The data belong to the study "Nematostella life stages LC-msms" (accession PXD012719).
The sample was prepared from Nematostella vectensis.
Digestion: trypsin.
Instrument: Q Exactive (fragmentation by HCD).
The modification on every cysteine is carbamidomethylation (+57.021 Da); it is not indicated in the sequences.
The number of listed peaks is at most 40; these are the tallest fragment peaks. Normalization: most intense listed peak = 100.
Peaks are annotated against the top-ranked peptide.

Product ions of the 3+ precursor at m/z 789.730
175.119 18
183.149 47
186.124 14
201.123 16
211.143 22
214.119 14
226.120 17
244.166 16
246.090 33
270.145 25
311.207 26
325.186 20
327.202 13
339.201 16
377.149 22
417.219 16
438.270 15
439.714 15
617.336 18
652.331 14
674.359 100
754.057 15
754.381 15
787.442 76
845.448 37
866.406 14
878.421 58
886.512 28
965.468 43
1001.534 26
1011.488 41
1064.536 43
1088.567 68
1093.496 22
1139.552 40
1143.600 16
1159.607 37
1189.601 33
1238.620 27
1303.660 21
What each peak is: 175.119 -> y1; 325.186 -> internal PIN; 439.714 -> y7++; 652.331 -> y11++; 866.406 -> b8; 878.421 -> y7; 965.468 -> b9; 1064.536 -> b10; 1093.496 -> y9; 1143.600 -> b11-H2O; 1303.660 -> y11
Assignment: IIDSEHGNVVPINTPGEICFR (probable)
Modifications: only the fixed ones; Backbone bonds with an ion: 6 of 20; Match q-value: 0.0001; Protein match: Medium-chain acyl-CoA ligase ACSF2, mitochondrial (NEMVEDRAFT_v1g237955, A7RFX5); Protein's organism: Nematostella vectensis; Residues whose order the peaks leave open: I1-N8, P11-I12, N13-T14, P15-F20